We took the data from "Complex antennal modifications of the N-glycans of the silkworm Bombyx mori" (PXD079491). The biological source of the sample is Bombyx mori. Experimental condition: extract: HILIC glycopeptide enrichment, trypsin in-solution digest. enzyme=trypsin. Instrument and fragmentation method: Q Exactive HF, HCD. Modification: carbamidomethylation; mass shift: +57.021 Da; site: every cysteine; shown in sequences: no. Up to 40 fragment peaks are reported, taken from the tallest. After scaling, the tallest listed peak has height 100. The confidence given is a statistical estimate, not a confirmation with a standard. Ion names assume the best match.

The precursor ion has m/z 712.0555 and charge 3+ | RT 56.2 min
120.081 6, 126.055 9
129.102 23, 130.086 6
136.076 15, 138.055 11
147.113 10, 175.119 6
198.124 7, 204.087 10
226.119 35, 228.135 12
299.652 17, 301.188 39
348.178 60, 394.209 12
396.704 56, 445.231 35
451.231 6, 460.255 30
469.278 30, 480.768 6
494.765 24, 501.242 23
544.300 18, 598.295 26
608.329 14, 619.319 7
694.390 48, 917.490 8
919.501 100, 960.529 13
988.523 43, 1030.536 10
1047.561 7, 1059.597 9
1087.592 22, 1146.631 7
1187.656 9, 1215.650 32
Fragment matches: y1 +K at 147.113; y3 +PG at 301.188; y5 +PA at 469.278; y7 +PQ at 694.390; y9 +PQ at 919.501; y9 2+ at 460.255; y10 +Q at 1047.561; y11 +V at 1146.631; b4 at 501.242; b5 +P at 598.295; b5 2+ at 299.652; b6 2+ +P at 348.178; b7 2+ +P at 396.704; b8 2+ +P at 445.231; b9 +V at 988.523; b9 2+ at 494.765; b10 +V at 1087.592; b10 2+ at 544.300; b11 +Q at 1215.650; b11 2+ at 608.329; b17 2+ at 917.490; y1-H2O at 129.102; y1-NH3 at 130.086; y10-NH3 at 1030.536; a9 at 960.529; a10 at 1059.597; a11 at 1187.656; int QP-CO at 198.124; int QP at 226.119; int VQ at 228.135; int PQPA at 394.209; int QPQP at 451.231; int PQPQPA at 619.319
Suggested sequence: NRTEPPPPVVQPQPQPAPGK
Est. probability: 99%
Other candidates: none
Modified residues: none; Formula: C95H152N28O28; Theoretical neutral mass: 2133.1331 Da; Error: +5.4 ppm; Share of listed intensity explained: 93%; Precursor neutral mass: 2133.145 Da